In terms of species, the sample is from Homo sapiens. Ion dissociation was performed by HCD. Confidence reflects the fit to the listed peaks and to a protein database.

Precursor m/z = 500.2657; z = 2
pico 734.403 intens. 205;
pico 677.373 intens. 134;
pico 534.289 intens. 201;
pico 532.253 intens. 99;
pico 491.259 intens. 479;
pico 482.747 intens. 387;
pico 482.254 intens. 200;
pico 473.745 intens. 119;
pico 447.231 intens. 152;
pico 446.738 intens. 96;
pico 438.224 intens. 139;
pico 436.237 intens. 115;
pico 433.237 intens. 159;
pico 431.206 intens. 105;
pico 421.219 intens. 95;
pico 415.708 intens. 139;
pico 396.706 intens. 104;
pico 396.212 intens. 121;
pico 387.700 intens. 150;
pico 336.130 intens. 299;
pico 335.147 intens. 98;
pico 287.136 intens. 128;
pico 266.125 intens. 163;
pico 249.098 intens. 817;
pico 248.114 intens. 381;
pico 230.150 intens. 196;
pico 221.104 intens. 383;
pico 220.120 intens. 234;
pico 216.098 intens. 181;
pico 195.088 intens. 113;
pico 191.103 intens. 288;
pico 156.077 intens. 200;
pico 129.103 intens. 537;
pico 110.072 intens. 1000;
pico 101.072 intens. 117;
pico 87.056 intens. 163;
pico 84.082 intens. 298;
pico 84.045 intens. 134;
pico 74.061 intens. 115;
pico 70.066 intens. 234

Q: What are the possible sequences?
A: QHSITKNTA (confident)

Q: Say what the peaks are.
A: {"imm(T)": 74.061, "imm(Q-NH3)": 84.045, "imm(K-NH3)": 84.082, "imm(N)": 87.056, "a1": 101.072, "imm(H)": 110.072, "y2": 191.103, "internal NT": 216.098, "internal TK": 230.150, "b2-H2O": 248.114, "b2-NH3": 249.098, "b2": 266.125, "y3-H2O": 287.136, "b3-H2O": 335.147, "b3-NH3": 336.130, "b7-H2O++": 396.212, "b7-NH3++": 396.706, "y4": 433.237, "y8++": 436.237, "b8-H2O++": 446.738, "b8-NH3++": 447.231, "precursor-H2O++": 491.259, "y5": 534.289, "b6-H2O": 677.373, "y7": 734.403}

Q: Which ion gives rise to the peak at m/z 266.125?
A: m/z 266.125 is due to b2, that is, the first 2 residues (QH), charge 1+.

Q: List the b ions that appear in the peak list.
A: b2.

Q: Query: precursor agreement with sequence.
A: Error in ppm: +2.3 (calculated m/z 500.2645).

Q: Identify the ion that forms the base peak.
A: The ion at m/z 110.072 is imm(H), corresponding to the immonium ion of histidine.